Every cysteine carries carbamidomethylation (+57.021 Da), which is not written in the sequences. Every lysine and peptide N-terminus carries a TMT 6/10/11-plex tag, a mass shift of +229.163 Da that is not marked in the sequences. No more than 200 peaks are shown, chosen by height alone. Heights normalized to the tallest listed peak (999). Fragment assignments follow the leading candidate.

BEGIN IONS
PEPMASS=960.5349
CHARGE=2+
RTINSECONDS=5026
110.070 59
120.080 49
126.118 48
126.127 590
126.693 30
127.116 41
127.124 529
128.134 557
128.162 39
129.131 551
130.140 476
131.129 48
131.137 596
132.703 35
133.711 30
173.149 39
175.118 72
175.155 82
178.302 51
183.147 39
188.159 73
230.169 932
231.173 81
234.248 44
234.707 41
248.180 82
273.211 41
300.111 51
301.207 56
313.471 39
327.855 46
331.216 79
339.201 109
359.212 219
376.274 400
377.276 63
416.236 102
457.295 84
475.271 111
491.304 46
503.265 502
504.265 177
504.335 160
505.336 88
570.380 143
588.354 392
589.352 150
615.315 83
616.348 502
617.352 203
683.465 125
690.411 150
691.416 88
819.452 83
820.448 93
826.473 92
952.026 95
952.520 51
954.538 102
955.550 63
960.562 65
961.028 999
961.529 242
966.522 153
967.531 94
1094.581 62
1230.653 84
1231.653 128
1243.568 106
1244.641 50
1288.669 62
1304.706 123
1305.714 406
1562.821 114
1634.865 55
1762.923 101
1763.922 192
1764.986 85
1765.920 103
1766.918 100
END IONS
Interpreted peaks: y1 = 376.274, y2 = 504.335, y3 = 690.411, y4 = 819.452, y5 = 966.522, y6 = 1094.581, y8 = 1304.706, b1 = 359.212, b2 = 416.236, b3 = 503.265, b4 = 616.348, b7 = 954.538, b9 = 1230.653, a1 = 331.216, a3 = 475.271, a4 = 588.354, precursor-NH3++ = 952.026, internal PLQ = 339.201, internal PLQFE = 615.315, Imm-F = 120.080, intact tag = 230.169, tag reporter = 126.118, tag reporter = 126.127, tag reporter = 127.124, tag reporter = 128.134, tag reporter = 129.131, tag reporter = 130.140, tag reporter = 131.137, intact tag M+1 = 231.173, y1 M+1 = 377.276, b3 M+1 = 504.265, y2 M+1 = 505.336, a4 M+1 = 589.352, b4 M+1 = 617.352, y3 M+1 = 691.416, precursor-NH3++ M+1 = 952.520, y5 M+1 = 967.531
Best candidate: EGSLPLQFEWQK
Est. probability: 99%
Elemental formula: C84[13C]8H140N18[15N]2O24; Error: -0.3 ppm; Matched intensity: 66%; Cleavages seen: 10 of 11; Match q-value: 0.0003

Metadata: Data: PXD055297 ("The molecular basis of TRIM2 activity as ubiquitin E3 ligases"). The study covers Homo sapiens and Mus musculus. Conditions of this sample: method: TMT isobaric labelling, high pH reversed-phase fractionation, nanoLC-MS/MS DDA; fraction: fraction 3. The digest was prepared with trypsin. The data were collected using HCD fragmentation.